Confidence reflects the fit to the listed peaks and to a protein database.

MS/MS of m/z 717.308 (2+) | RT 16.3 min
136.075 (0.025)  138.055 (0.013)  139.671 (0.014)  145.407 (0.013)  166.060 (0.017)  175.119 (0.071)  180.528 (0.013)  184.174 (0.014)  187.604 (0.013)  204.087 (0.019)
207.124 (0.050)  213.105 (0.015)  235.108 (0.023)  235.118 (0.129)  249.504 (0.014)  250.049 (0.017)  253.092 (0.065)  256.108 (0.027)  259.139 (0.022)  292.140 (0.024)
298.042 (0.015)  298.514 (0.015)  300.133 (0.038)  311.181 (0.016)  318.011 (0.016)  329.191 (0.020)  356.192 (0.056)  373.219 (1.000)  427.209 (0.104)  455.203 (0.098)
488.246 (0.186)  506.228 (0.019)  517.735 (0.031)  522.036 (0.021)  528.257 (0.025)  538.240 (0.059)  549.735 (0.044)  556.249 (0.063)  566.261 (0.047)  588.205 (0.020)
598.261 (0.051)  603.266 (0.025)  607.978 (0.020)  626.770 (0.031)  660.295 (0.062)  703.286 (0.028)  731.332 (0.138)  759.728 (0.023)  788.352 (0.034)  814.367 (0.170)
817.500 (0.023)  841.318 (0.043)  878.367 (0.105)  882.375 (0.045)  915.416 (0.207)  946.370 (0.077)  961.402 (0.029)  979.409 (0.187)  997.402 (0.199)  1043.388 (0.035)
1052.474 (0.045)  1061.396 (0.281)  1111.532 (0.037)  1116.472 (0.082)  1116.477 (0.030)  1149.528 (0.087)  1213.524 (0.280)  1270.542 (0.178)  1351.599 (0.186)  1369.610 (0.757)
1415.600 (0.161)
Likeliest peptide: YGPHTM[Oxidation]AGDDPTR
Confidence: confident, 99%
Chemical formula: C59H88N18O22S
Theoretical neutral mass: 1432.6041 Da
Intensity explained: 70%
Backbone bonds with an ion: 10 of 12
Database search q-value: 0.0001
Source protein: Pyruvate dehydrogenase E1 component subunit alpha (pdhA, P60089)
Residues: 270-282
Order not fixed by the main ion series: G8-D9, P11-T12
Matched peaks: 373.219: y3, 1061.396: b10, 1213.524: y11, 915.416: y9-CH4SO, 997.402: b10-CH4SO, 979.409: y9, 488.246: y4, 1270.542: y12, 814.367: y8-CH4SO, 731.332: y7, 235.118: internal-PH, 878.367: y8, 427.209: a4, 455.203: b4, 1149.528: y11-CH4SO, 1116.472: y10, 946.370: b9, 175.119: y1, 556.249: b5, 660.295: y6, 538.240: b5-H2O, 356.192: y3-NH3, 598.261: y11-H2O^2+, 207.124: internal-PH-CO, 1052.474: y10-CH4SO, 882.375: b9-CH4SO, 549.735: y10-H2O^2+, 300.133: b3-H2O, 1043.388: b10-H2O, 626.770: y12-H2O^2+, 961.402: y9-H2O, 703.286: b6, 528.257: a5, 136.075: imm. Y, 292.140: internal-GPH, 259.139: y2-NH3

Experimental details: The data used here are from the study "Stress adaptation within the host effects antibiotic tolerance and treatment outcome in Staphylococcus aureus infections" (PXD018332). The analysed material came from Staphylococcus aureus. The study asks how host-mediated stress (acidic pH, neutrophils, murine abscesses) and antibiotic treatment promote antibiotic-tolerant persisters in Staphylococcus aureus. Proteomics of insoluble protein fractions was used to link protein aggregation with dormancy and regrowth. Sample details: extract: insoluble protein fraction, trypsin digest. Digestion of the proteins employed trypsin. Instrument: Q Exactive.